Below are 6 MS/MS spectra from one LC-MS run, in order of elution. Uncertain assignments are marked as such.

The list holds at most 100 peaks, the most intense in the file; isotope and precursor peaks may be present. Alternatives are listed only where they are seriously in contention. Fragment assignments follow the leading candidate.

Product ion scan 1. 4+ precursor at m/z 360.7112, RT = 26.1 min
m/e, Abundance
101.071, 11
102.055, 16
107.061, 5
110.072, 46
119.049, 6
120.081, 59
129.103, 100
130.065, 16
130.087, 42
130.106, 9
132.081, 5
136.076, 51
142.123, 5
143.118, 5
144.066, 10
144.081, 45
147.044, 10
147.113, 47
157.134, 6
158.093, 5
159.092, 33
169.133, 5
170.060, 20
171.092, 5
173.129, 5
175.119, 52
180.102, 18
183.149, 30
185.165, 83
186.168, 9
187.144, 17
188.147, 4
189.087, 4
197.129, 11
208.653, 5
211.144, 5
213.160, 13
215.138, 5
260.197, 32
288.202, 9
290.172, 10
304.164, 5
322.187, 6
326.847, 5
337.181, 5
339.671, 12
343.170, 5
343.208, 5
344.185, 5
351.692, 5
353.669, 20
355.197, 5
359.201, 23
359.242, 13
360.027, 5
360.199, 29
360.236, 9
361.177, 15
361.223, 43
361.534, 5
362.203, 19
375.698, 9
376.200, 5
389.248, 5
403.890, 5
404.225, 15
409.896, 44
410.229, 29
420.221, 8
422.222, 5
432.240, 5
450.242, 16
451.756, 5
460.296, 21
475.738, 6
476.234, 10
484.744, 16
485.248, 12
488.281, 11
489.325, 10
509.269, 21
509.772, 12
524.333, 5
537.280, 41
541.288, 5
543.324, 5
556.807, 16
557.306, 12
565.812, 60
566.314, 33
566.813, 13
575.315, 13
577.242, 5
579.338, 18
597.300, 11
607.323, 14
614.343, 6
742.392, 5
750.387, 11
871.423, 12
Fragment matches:
m/z 102.055: imm. E
m/z 129.103: y1-H2O
m/z 130.087: y1-NH3
m/z 130.106: y1-H2O iso1
m/z 147.113: y1
m/z 185.165: a2
m/z 186.168: a2 iso1
m/z 213.160: b2
m/z 260.197: y2
m/z 409.896: y10^3+
m/z 410.229: y10^3+ iso1
m/z 451.756: y7^2+
m/z 509.269: y8^2+
m/z 509.772: y8^2+ iso1
m/z 556.807: y9-H2O^2+
m/z 557.306: y9-H2O^2+ iso1
m/z 565.812: y9^2+
m/z 566.314: y9^2+ iso1
m/z 566.813: y9^2+ iso2
m/z 597.300: PLDRD internal
m/z 614.343: y10^2+
Top hit: VIPLDRDNKELK
Est. probability: 99%
Calculated mass: 1438.8144 Da
Mass error: +0.9 ppm
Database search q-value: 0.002
Residues the ladder does not order: V1-I2, R6-E10

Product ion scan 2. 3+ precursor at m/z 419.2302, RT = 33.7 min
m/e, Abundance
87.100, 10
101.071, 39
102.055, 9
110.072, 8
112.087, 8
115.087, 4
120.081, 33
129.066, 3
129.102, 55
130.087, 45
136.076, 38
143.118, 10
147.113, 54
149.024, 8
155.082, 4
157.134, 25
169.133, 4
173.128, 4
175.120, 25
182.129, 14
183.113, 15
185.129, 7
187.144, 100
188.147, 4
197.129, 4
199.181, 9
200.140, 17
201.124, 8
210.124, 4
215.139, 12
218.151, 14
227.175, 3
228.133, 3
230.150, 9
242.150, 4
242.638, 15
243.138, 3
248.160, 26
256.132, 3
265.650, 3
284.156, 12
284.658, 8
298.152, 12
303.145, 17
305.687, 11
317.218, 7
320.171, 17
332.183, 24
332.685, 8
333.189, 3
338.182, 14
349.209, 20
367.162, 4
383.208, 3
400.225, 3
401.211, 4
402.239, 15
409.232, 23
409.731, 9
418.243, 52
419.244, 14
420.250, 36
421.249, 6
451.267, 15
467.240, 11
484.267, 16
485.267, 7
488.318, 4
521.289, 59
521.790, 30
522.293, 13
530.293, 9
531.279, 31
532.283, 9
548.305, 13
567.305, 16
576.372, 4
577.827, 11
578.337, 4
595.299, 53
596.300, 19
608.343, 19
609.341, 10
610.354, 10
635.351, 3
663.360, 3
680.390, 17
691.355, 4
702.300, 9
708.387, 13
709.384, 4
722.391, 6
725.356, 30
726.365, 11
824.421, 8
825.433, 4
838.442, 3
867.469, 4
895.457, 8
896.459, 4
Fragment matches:
m/z 101.071: imm. Q
m/z 112.087: imm. R-NH3
m/z 120.081: imm. F
m/z 129.102: y1-H2O
m/z 130.087: y1-NH3
m/z 136.076: imm. Y
m/z 147.113: y1
m/z 230.150: y2-H2O
m/z 248.160: y2
m/z 265.650: y5-H2O^2+
m/z 298.152: b4^2+
m/z 303.145: b2-NH3
m/z 320.171: b2
m/z 332.183: y3-NH3
m/z 333.189: y3-NH3 iso1
m/z 349.209: y3
m/z 402.239: y4-H2O
m/z 467.240: b3
m/z 530.293: y5-H2O
m/z 531.279: y5-NH3
m/z 532.283: y5-NH3 iso1
m/z 548.305: y5
m/z 567.305: a4
m/z 595.299: b4
m/z 596.300: b4 iso1
m/z 680.390: a5
m/z 691.355: b5-NH3
m/z 708.387: b5
m/z 709.384: b5 iso1
Top hit: YRFQLQATTK
Est. probability: 99%
Calculated mass: 1254.6721 Da
Mass error: -2.6 ppm
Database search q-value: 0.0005
Residues the ladder does not order: Y1-R2, Q6-A7

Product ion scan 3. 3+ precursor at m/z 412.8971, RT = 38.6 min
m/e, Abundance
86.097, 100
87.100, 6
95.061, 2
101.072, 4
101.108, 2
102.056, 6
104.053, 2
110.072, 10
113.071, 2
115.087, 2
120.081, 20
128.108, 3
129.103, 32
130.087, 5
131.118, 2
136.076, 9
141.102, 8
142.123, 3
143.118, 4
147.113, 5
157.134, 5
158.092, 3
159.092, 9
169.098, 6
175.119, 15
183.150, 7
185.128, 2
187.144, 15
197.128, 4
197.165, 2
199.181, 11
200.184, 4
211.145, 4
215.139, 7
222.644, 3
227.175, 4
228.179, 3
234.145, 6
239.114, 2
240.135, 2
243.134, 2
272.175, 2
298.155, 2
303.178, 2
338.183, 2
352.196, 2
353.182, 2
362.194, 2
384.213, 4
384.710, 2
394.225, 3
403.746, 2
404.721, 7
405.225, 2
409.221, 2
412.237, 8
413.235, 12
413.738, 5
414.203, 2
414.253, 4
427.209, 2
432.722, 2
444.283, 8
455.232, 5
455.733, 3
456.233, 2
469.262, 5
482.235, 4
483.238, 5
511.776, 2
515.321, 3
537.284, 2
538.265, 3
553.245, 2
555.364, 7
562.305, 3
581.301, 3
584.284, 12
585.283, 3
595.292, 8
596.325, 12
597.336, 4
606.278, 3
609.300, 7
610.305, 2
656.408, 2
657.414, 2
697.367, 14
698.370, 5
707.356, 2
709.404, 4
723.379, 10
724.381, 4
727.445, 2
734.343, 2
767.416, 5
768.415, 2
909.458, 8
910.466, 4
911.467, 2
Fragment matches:
m/z 86.097: imm. L/I
m/z 87.100: imm. L/I iso1
m/z 101.072: imm. Q
m/z 101.108: imm. K
m/z 102.056: imm. E
m/z 136.076: imm. Y
m/z 158.092: y1-NH3
m/z 159.092: imm. W
m/z 175.119: y1
m/z 187.144: a2
m/z 197.128: b2-H2O
m/z 215.139: b2
m/z 338.183: y2
m/z 362.194: y5^2+
m/z 455.232: y6^2+
m/z 455.733: y6^2+ iso1
m/z 456.233: y6^2+ iso2
m/z 511.776: y7^2+
m/z 562.305: y8^2+
m/z 723.379: y5
m/z 724.381: y5 iso1
m/z 909.458: y6
m/z 910.466: y6 iso1
m/z 911.467: y6 iso2
Top hit: ITIWKEQYR
Est. probability: 99%
Calculated mass: 1235.6663 Da
Mass error: +2.6 ppm
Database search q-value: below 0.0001
Residues the ladder does not order: K5-Q7

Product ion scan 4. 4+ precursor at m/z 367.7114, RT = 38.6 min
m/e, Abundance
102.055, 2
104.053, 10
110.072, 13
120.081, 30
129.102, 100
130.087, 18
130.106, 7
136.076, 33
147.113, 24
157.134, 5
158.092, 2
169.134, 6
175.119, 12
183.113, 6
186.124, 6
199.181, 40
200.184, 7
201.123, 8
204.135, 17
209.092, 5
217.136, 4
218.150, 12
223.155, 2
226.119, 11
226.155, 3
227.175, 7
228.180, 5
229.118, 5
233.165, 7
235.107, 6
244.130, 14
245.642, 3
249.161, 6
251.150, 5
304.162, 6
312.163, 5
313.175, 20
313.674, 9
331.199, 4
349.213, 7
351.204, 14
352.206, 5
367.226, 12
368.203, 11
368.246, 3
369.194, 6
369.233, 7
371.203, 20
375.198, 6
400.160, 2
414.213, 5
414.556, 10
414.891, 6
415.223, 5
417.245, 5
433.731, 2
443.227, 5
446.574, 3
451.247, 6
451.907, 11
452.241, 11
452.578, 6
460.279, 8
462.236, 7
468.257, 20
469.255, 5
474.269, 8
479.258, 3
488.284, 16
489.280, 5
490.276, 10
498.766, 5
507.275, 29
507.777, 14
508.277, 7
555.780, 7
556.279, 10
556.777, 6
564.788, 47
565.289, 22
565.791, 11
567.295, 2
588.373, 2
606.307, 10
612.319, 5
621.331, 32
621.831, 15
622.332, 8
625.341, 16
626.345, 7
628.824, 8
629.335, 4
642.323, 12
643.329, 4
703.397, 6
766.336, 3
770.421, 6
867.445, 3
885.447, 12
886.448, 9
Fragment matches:
m/z 120.081: imm. F
m/z 129.102: y1-H2O
m/z 130.087: y1-NH3
m/z 130.106: y1-H2O iso1
m/z 136.076: imm. Y
m/z 147.113: y1
m/z 186.124: y2-H2O
m/z 199.181: a2
m/z 200.184: a2 iso1
m/z 201.123: LD-CO internal
m/z 204.135: y2
m/z 227.175: b2
m/z 229.118: LD internal
m/z 244.130: DK internal
m/z 351.204: y3
m/z 352.206: y3 iso1
m/z 414.556: y10^3+
m/z 414.891: y10^3+ iso1
m/z 415.223: y10^3+ iso2
m/z 443.227: y7^2+
m/z 462.236: y4-NH3
m/z 479.258: y4
m/z 498.766: y8-NH3^2+
m/z 507.275: y8^2+
m/z 507.777: y8^2+ iso1
m/z 508.277: y8^2+ iso2
m/z 555.780: y9-H2O^2+
m/z 556.279: y9-NH3^2+
m/z 556.777: y9-NH3^2+ iso1
m/z 564.788: y9^2+
m/z 565.289: y9^2+ iso1
m/z 565.791: y9^2+ iso2
m/z 567.295: KYQF internal
m/z 612.319: y10-H2O^2+
m/z 621.331: y10^2+
m/z 621.831: y10^2+ iso1
m/z 622.332: y10^2+ iso2
m/z 642.323: y5
m/z 643.329: y5 iso1
m/z 770.421: y6
m/z 885.447: y7
m/z 886.448: y7 iso1
Top hit: LILDKDKYQFGK
Est. probability: 99%
Calculated mass: 1466.8133 Da
Mass error: +2.2 ppm
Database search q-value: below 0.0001
Residues the ladder does not order: none

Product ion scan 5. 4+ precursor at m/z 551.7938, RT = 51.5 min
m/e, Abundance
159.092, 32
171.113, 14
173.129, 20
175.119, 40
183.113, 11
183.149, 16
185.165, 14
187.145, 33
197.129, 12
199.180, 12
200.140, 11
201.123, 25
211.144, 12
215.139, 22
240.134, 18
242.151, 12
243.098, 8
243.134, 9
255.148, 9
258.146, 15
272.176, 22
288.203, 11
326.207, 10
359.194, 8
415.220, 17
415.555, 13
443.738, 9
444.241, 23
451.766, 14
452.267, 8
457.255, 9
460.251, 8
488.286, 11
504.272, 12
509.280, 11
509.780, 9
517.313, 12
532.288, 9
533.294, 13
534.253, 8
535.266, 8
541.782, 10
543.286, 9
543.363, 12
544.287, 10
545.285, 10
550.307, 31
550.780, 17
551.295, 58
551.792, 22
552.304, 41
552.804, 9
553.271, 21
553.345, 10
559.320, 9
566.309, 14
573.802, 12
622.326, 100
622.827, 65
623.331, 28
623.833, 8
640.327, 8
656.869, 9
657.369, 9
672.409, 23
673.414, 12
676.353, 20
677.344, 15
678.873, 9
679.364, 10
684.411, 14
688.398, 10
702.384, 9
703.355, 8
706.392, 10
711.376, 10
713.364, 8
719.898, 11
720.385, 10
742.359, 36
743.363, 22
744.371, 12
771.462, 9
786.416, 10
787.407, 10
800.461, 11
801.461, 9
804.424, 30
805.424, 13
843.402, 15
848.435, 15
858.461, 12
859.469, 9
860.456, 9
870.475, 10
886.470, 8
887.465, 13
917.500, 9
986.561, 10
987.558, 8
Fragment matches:
m/z 175.119: y1
m/z 255.148: y2-NH3
m/z 272.176: y2
m/z 359.194: b6^2+
m/z 415.220: y10^3+
m/z 415.555: y10^3+ iso1
m/z 451.766: y7^2+
m/z 452.267: y7^2+ iso1
m/z 509.280: y8^2+
m/z 509.780: y8^2+ iso1
m/z 532.288: FVER internal
m/z 551.792: prec^4+
m/z 573.802: y9^2+
m/z 622.326: y10^2+
m/z 622.827: y10^2+ iso1
m/z 623.331: y10^2+ iso2
m/z 623.833: y10^2+ iso3
m/z 677.344: b17^3+
m/z 678.873: y11^2+
m/z 786.416: y6-NH3
m/z 848.435: b7
Top hit: KKEAPYMLPEDVFVERPR
Est. probability: 99%
Calculated mass: 2203.1460 Da
Mass error: +0.1 ppm
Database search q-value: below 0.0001
Residues the ladder does not order: K1-Y6, V12-R16

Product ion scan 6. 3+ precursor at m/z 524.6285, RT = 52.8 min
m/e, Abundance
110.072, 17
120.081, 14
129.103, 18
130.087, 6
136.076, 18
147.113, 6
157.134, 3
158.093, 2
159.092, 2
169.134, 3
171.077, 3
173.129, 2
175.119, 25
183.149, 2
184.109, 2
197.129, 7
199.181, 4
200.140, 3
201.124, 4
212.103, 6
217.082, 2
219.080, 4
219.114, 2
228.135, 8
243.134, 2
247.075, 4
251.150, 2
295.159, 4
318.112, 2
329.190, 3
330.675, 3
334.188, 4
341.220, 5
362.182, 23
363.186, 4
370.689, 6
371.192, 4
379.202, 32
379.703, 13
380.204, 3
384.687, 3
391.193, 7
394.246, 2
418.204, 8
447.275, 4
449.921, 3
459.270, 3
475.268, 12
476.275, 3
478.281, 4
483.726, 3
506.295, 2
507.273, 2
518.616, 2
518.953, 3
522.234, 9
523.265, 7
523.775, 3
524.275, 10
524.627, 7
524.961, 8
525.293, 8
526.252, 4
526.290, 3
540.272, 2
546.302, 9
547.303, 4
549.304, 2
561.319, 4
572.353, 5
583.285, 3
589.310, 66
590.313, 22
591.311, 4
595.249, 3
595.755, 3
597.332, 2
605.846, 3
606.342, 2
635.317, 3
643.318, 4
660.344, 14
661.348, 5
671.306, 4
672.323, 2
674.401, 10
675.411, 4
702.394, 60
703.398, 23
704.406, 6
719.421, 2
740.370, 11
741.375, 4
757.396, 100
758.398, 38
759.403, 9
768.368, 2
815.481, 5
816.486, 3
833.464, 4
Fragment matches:
m/z 120.081: imm. F
m/z 158.093: y1-NH3
m/z 175.119: y1
m/z 219.114: FA internal
m/z 243.134: LE internal
m/z 295.159: y4^2+
m/z 370.689: b7-NH3^2+
m/z 371.192: b7-NH3^2+ iso1
m/z 379.202: b7^2+
m/z 379.703: b7^2+ iso1
m/z 380.204: b7^2+ iso2
m/z 518.953: prec-NH3^3+
m/z 524.627: prec^3+
m/z 524.961: prec^3+ iso1
m/z 525.293: prec^3+ iso2
m/z 589.310: y4
m/z 590.313: y4 iso1
m/z 591.311: y4 iso2
m/z 702.394: y5
m/z 703.398: y5 iso1
m/z 704.406: y5 iso2
m/z 740.370: b7-NH3
m/z 741.375: b7-NH3 iso1
m/z 757.396: b7
m/z 758.398: b7 iso1
m/z 759.403: b7 iso2
m/z 815.481: y6
m/z 816.486: y6 iso1
Top hit: SPRPFATLLEERR
Est. probability: 65%

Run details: Organisms in this study: Homo sapiens and Mus musculus. PSD fractionation (sucrose/Triton/deoxycholate) or antibody immunoprecipitation from cortex lysate; SDS-PAGE, gel slices trypsin-digested, peptides extracted, stage-tip desalting; nanoLC (EASY-nLC1200) on Q Exactive Plus Orbitrap. Experimental condition: strain: hiPSC-derived induced neurons; material: induced neurons; time: 3 weeks; extract: postsynaptic density fraction. Cleaved with trypsin. Dissociation method: HCD.